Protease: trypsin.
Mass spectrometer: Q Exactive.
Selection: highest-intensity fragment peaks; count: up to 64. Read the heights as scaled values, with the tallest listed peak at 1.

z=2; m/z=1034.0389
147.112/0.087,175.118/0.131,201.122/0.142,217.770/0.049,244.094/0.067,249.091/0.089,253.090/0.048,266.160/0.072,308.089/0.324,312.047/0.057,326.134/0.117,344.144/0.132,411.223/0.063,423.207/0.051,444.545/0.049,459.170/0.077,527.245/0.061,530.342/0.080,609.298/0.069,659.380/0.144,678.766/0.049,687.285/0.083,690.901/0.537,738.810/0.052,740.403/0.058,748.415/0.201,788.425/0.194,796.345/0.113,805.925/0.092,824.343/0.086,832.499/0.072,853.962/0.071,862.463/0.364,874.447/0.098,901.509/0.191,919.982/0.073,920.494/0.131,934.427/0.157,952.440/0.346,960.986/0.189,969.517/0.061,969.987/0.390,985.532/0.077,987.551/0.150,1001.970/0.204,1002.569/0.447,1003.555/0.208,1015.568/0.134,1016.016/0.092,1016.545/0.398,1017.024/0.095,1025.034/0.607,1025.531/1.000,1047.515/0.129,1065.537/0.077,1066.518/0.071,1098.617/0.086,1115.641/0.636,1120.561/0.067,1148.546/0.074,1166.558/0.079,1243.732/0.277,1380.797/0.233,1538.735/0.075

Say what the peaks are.
147.112 is y1 +K, 530.342 is y4 +LNR, 659.380 is y5 +E, 788.425 is y6 +E, 901.509 is y7 +L, 1002.569 is y8 +T, 1115.641 is y9 +L, 1243.732 is y10 +K, 1380.797 is y11 +H, 690.901 is y11 2+, 748.415 is y12 2+ +D, 805.925 is y13 2+ +D, 862.463 is y14 2+ +L, 919.982 is y15 2+ +D, 969.517 is y16 2+ +V, 344.144 is b3 +EVD, 687.285 is b6 +LDD, 824.343 is b7 +H, 952.440 is b8 +K, 1065.537 is b9 +L, 1166.558 is b10 +T, 960.986 is b16 2+, 985.532 is y8-NH3, 1098.617 is y9-NH3, 853.962 is y14-NH3 2+, 326.134 is b3-H2O, 934.427 is b8-H2O, 1047.515 is b9-H2O, 1148.546 is b10-H2O, 201.122 is a2, 796.345 is a7, 1025.034 is precursor-H2O 2+, 1025.531 is precursor-NH3 2+, 266.160 is HK internal, 459.170 is DLDD internal

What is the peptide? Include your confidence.
EVDLDDHKLTLEELNRK
Confidence: very strong

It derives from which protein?
Sodium/potassium-transporting ATPase subunit alpha-1b isoform X1 (atp1a1b, A0AC58GEZ4), residues 39 to 55.